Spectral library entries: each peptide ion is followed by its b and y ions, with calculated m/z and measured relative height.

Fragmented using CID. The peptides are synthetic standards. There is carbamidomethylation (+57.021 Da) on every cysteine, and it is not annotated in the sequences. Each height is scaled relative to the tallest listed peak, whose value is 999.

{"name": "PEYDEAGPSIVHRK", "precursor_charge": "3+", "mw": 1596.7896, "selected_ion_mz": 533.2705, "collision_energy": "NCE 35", "Mz": [220.64, 227.10, 270.17, 303.21, 326.72, 370.23, 390.17, 418.76, 440.27, 447.27, 482.79, 505.19, 539.34, 547.31, 604.82, 634.24, 648.30, 652.43, 686.35, 705.27, 726.35, 739.46, 750.88, 762.29, 836.51, 859.35, 893.53, 946.38, 964.57, 1059.46, 1093.61, 1158.53, 1208.64, 1295.59], "relInt": [5, 87, 14, 17, 7, 2, 27, 71, 80, 64, 130, 52, 62, 112, 136, 34, 11, 29, 999, 25, 35, 20, 294, 27, 19, 1, 12, 14, 3, 12, 2, 4, 1, 2], "ann": ["y3²⁺", "b2", "y4²⁺", "y2", "y5²⁺", "y6²⁺", "b3", "y7²⁺", "y3", "y8²⁺", "y9²⁺", "b4", "y4", "y10²⁺", "y11²⁺", "b5", "b12²⁺", "y5", "y12²⁺", "b6", "b13²⁺", "y6", "y13²⁺", "b7", "y7", "b8", "y8", "b9", "y9", "b10", "y10", "b11", "y11", "b12"]}

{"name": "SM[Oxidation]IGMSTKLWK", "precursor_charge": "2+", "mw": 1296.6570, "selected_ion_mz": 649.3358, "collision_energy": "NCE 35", "Mz": [235.07, 333.19, 338.21, 348.16, 405.18, 426.70, 446.28, 447.25, 483.24, 532.30, 536.22, 574.37, 576.28, 675.42, 724.30, 762.45, 852.40, 893.49, 950.51, 965.48, 1063.60, 1151.56], "relInt": [365, 271, 23, 210, 115, 73, 299, 183, 90, 954, 328, 302, 145, 175, 79, 437, 107, 222, 999, 338, 671, 415], "ann": ["b2", "y2", "y5²⁺", "b3", "b4", "b8²⁺", "y3", "y7²⁺", "b9²⁺", "y9²⁺", "b5", "y4", "b10²⁺", "y5", "b7", "y6", "b8", "y7", "y8", "b9", "y9", "b10"]}

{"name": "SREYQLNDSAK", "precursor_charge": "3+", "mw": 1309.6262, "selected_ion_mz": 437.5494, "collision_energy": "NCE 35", "Mz": [147.11, 153.09, 187.10, 218.15, 244.14, 267.63, 268.63, 305.18, 324.17, 332.66, 373.18, 388.20, 389.20, 420.21, 469.73, 503.73, 534.25, 534.25, 536.25, 547.25, 582.77, 647.34, 664.30, 775.39, 777.39, 891.43], "relInt": [14, 1, 5, 13, 37, 99, 23, 55, 394, 702, 56, 90, 734, 291, 12, 39, 999, 999, 219, 24, 23, 799, 272, 18, 51, 1], "ann": ["y1", "y3²⁺", "b3²⁺", "y2", "b2", "y5²⁺", "b4²⁺", "y3", "y6²⁺", "b5²⁺", "b3", "y7²⁺", "b6²⁺", "y4", "y8²⁺", "b8²⁺", "y5", "y9²⁺", "b4", "b9²⁺", "b10²⁺", "y6", "b5", "y7", "b6", "b7"]}

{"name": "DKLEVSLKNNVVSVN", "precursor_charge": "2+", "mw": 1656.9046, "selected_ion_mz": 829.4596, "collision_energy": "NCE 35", "Mz": [232.13, 244.13, 319.16, 357.21, 393.22, 418.23, 437.24, 457.27, 486.26, 514.29, 517.30, 537.30, 571.31, 585.32, 620.85, 631.34, 651.36, 670.38, 672.36, 707.90, 713.90, 763.43, 771.95, 785.44, 873.48, 913.54, 986.56, 1027.58, 1073.59, 1141.62, 1172.66, 1240.69, 1301.71, 1339.76, 1414.79, 1426.79, 1525.86], "relInt": [2, 11, 46, 37, 5, 74, 6, 13, 95, 10, 14, 8, 10, 313, 108, 22, 30, 254, 97, 6, 208, 999, 126, 294, 170, 131, 81, 25, 260, 56, 116, 319, 73, 427, 49, 45, 6], "ann": ["y2", "b2", "y3", "b3", "b7²⁺", "y4", "y8²⁺", "b8²⁺", "b4", "b9²⁺", "y5", "y10²⁺", "b10²⁺", "b5", "b11²⁺", "y6", "y12²⁺", "b12²⁺", "b6", "y13²⁺", "b13²⁺", "b14²⁺", "y14²⁺", "b7", "y8", "b8", "y9", "b9", "y10", "b10", "y11", "b11", "y12", "b12", "y13", "b13", "b14"]}

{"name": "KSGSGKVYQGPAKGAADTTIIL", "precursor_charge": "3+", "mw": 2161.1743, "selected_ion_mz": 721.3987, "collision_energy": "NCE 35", "Mz": [245.19, 322.69, 358.27, 360.19, 404.22, 417.21, 459.32, 468.25, 537.31, 545.29, 545.30, 560.37, 580.81, 585.84, 614.35, 644.37, 644.85, 673.36, 675.39, 708.88, 744.40, 746.43, 801.92, 807.44, 809.45, 817.47, 852.44, 873.49, 874.49, 902.96, 935.49, 945.52, 959.51, 974.03, 992.52, 1002.58, 1016.05, 1017.55, 1073.62, 1160.61, 1170.67, 1227.69, 1345.72, 1355.75], "relInt": [39, 1, 4, 1, 3, 1, 3, 9, 1, 5, 5, 5, 24, 2, 4, 20, 20, 3, 3, 26, 21, 2, 43, 6, 1, 2, 16, 4, 3, 125, 4, 11, 999, 4, 3, 2, 45, 65, 1, 1, 1, 1, 1, 1], "ann": ["y2", "b7²⁺", "y3", "b4", "b8²⁺", "b5", "y4", "b9²⁺", "y11²⁺", "b11²⁺", "b6", "y5", "b12²⁺", "y12²⁺", "y13²⁺", "b7", "b13²⁺", "b14²⁺", "y6", "b15²⁺", "b16²⁺", "y7", "b17²⁺", "b8", "y16²⁺", "y8", "b18²⁺", "y17²⁺", "y9", "b19²⁺", "b9", "y19²⁺", "b20²⁺", "y20²⁺", "b10", "y10", "b21²⁺", "y21²⁺", "y11", "b12", "y12", "y13", "b14", "y14"]}

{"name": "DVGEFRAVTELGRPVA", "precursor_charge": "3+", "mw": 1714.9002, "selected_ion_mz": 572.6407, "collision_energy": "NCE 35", "Mz": [189.12, 215.10, 250.15, 272.12, 286.18, 306.70, 352.67, 371.22, 388.19, 401.17, 421.74, 437.72, 442.28, 471.27, 488.25, 499.30, 506.79, 548.24, 552.77, 584.84, 609.31, 612.38, 637.82, 658.38, 704.34, 715.87, 722.90, 741.43, 751.41, 775.37, 800.94, 813.93, 842.47, 874.44, 941.54, 975.49, 1012.58, 1104.53, 1168.68], "relInt": [2, 61, 1, 9, 42, 15, 5, 18, 14, 34, 137, 196, 47, 20, 118, 771, 23, 19, 206, 31, 463, 168, 35, 182, 20, 259, 82, 70, 999, 25, 11, 114, 135, 91, 7, 25, 3, 73, 1], "ann": ["y2", "b2", "y5²⁺", "b3", "y3", "y6²⁺", "b6²⁺", "y7²⁺", "b7²⁺", "b4", "y8²⁺", "b8²⁺", "y4", "y9²⁺", "b9²⁺", "y5", "y10²⁺", "b5", "b10²⁺", "y11²⁺", "b11²⁺", "y6", "b12²⁺", "y12²⁺", "b6", "b13²⁺", "y13²⁺", "y7", "y14²⁺", "b7", "y15²⁺", "b15²⁺", "y8", "b8", "y9", "b9", "y10", "b10", "y11"]}

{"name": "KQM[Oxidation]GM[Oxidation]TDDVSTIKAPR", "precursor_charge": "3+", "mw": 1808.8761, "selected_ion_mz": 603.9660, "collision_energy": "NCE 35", "Mz": [175.12, 231.11, 236.16, 257.16, 272.17, 292.70, 343.21, 343.22, 355.15, 386.74, 404.20, 412.67, 436.27, 461.22, 470.18, 471.30, 493.79, 519.72, 551.30, 563.23, 584.39, 608.25, 670.30, 675.34, 685.44, 703.85, 709.30, 734.34, 769.86, 772.47, 777.37, 818.39, 824.33, 841.40, 871.54, 939.35, 986.56, 1038.42, 1101.59, 1125.46, 1202.64, 1226.50, 1339.59, 1406.69], "relInt": [51, 5, 24, 27, 88, 71, 573, 573, 15, 283, 46, 39, 999, 82, 120, 762, 411, 95, 146, 67, 480, 18, 26, 47, 286, 232, 23, 24, 85, 458, 432, 12, 148, 279, 68, 460, 51, 113, 7, 22, 19, 39, 47, 1], "ann": ["y1", "b4²⁺", "y4²⁺", "b2", "y2", "y5²⁺", "y3", "y6²⁺", "b6²⁺", "y7²⁺", "b3", "b7²⁺", "y8²⁺", "b4", "b8²⁺", "y4", "y9²⁺", "b9²⁺", "y10²⁺", "b10²⁺", "y5", "b5", "b12²⁺", "y12²⁺", "y6", "y13²⁺", "b6", "b13²⁺", "b14²⁺", "y7", "y14²⁺", "b15²⁺", "b7", "y15²⁺", "y8", "b8", "y9", "b9", "y10", "b10", "y11", "b11", "b12", "y13"]}

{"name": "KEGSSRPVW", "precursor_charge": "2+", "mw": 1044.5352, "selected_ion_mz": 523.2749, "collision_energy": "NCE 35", "Mz": [205.10, 258.14, 279.16, 304.17, 315.17, 323.17, 366.20, 394.71, 401.22, 402.20, 421.23, 459.23, 489.23, 557.32, 644.35, 645.33, 731.38, 742.38, 788.40, 841.45, 917.45], "relInt": [95, 50, 3, 9, 23, 1, 3, 6, 60, 21, 410, 31, 26, 18, 82, 112, 73, 7, 890, 64, 999], "ann": ["y1", "b2", "y4²⁺", "y2", "b3", "b6²⁺", "y6²⁺", "y7²⁺", "y3", "b4", "b8²⁺", "y8²⁺", "b5", "y4", "y5", "b6", "y6", "b7", "y7", "b8", "y8"]}

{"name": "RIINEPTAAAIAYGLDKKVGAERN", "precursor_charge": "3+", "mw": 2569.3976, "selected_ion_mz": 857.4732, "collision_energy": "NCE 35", "Mz": [245.12, 249.16, 270.19, 289.16, 323.17, 362.21, 383.28, 387.22, 418.20, 448.25, 451.26, 483.77, 489.24, 497.32, 508.78, 519.29, 546.26, 565.32, 575.83, 593.83, 611.35, 626.36, 645.33, 675.36, 692.88, 710.88, 721.39, 723.41, 767.42, 773.43, 777.94, 802.94, 824.46, 835.45, 838.46, 895.50, 899.50, 901.52, 924.50, 963.54, 966.54, 973.03, 1013.08, 1016.55, 1037.55, 1037.57, 1041.59, 1077.11, 1094.57, 1129.63, 1141.63, 1150.66, 1186.65, 1207.66, 1219.68, 1221.69, 1349.72, 1384.76, 1420.75, 1441.78, 1533.84, 1554.86, 1604.88, 1669.89, 1675.91, 1797.99], "relInt": [2, 2, 26, 75, 7, 8, 58, 78, 54, 80, 678, 359, 66, 114, 56, 517, 473, 95, 190, 144, 235, 383, 767, 262, 135, 191, 118, 59, 161, 720, 141, 158, 248, 195, 142, 195, 43, 394, 87, 773, 266, 335, 497, 412, 999, 999, 151, 153, 90, 156, 355, 557, 536, 117, 29, 548, 377, 262, 260, 137, 50, 101, 24, 613, 7, 24], "ann": ["y4²⁺", "b4²⁺", "b2", "y2", "y6²⁺", "b6²⁺", "b3", "y7²⁺", "y3", "b8²⁺", "y8²⁺", "b9²⁺", "y4", "b4", "y9²⁺", "b10²⁺", "y5", "y10²⁺", "b11²⁺", "y11²⁺", "b12²⁺", "b5", "y6", "y12²⁺", "b13²⁺", "y13²⁺", "b14²⁺", "b6", "y14²⁺", "y7", "b15²⁺", "y15²⁺", "b7", "b16²⁺", "y16²⁺", "b8", "b17²⁺", "y8", "y18²⁺", "b18²⁺", "b9", "y19²⁺", "b19²⁺", "y9", "y20²⁺", "b10", "b20²⁺", "b21²⁺", "y21²⁺", "y10", "b22²⁺", "b11", "y11", "y23²⁺", "b23²⁺", "b12", "y12", "b13", "y13", "b14", "y14", "b15", "y15", "b16", "y16", "b17"]}